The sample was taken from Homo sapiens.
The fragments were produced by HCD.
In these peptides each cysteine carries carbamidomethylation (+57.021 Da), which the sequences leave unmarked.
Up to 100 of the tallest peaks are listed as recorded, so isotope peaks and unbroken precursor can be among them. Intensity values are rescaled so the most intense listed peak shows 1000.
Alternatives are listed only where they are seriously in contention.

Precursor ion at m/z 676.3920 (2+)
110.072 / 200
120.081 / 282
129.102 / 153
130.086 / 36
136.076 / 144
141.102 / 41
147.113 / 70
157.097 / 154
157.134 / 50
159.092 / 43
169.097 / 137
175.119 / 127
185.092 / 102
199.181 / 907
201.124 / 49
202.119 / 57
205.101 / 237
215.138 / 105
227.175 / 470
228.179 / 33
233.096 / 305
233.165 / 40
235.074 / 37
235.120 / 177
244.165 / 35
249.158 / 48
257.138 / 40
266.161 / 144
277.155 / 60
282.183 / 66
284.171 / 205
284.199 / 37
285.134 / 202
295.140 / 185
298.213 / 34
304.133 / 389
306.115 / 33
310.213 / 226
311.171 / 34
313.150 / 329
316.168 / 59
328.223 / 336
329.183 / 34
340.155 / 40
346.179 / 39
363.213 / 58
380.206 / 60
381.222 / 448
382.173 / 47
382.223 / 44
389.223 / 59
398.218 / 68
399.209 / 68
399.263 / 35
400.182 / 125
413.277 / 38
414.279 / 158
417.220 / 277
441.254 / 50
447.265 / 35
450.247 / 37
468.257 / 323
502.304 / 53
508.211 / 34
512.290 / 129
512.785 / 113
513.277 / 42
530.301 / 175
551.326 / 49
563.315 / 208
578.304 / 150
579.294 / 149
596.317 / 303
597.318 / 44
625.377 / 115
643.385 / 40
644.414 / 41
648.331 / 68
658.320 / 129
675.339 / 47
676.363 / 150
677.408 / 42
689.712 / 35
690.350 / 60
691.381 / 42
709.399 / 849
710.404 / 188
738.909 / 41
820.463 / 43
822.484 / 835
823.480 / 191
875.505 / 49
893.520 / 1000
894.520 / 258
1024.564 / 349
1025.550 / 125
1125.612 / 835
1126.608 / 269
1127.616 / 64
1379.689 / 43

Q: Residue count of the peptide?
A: Number of residues: 12.

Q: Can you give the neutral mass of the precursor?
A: A neutral mass of 1350.769 Da follows from (m/z − 1.00728) × 2.

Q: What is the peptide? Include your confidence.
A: {"LITMAILQSPHK": "99%"}

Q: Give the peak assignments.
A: 147.113 [y1] | 284.171 [y2] | 381.222 [y3] | 468.257 [y4] | 596.317 [y5] | 709.399 [y6] | 822.484 [y7] | 893.520 [y8] | 447.265 [y8^2+] | 1024.564 [y9] | 512.785 [y9^2+] | 1125.612 [y10] | 227.175 [b2] | 328.223 [b3] | 530.301 [b5] | 643.385 [b6] | 129.102 [y1-H2O] | 130.086 [y1-NH3] | 266.161 [y2-H2O] | 363.213 [y3-H2O] | 450.247 [y4-H2O] | 578.304 [y5-H2O] | 579.294 [y5-NH3] | 691.381 [y6-H2O] | 875.505 [y8-H2O] | 310.213 [b3-H2O] | 441.254 [b4-H2O] | 512.290 [b5-H2O] | 625.377 [b6-H2O] | 199.181 [a2] | 502.304 [a5] | 157.097 [SP-CO internal] | 185.092 [SP internal] | 205.101 [TM-CO internal] | 215.138 [IT internal] | 233.096 [TM internal] | 235.120 [PH internal] | 295.140 [QSP-H2O internal] | 298.213 [AIL internal] | 304.133 [TMA internal] | 311.171 [LQS-H2O internal] | 313.150 [QSP internal] | 316.168 [MAI internal] | 329.183 [LQS internal] | 346.179 [ITM internal] | 417.220 [ITMA internal] | 110.072 [immonium H] | 228.179 [b2 isotope] | 382.223 [y3 isotope] | 597.318 [y5 isotope] | 710.404 [y6 isotope] | 823.480 [y7 isotope] | 894.520 [y8 isotope] | 1126.608 [y10 isotope] | 1127.616 [y10 2nd isotope]

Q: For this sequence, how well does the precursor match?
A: That is an error of +0.1 ppm, since the calculated m/z is 676.3919.

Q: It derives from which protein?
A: Forkhead box protein D4-like 1 (FOXD4L1, Q9NU39), residues 115 to 126 (not unique: other genes encoding it, 1).

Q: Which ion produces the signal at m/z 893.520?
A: The signal at m/z 893.520 is annotated y8: the last 8 residues (AILQSPHK), charge 1+.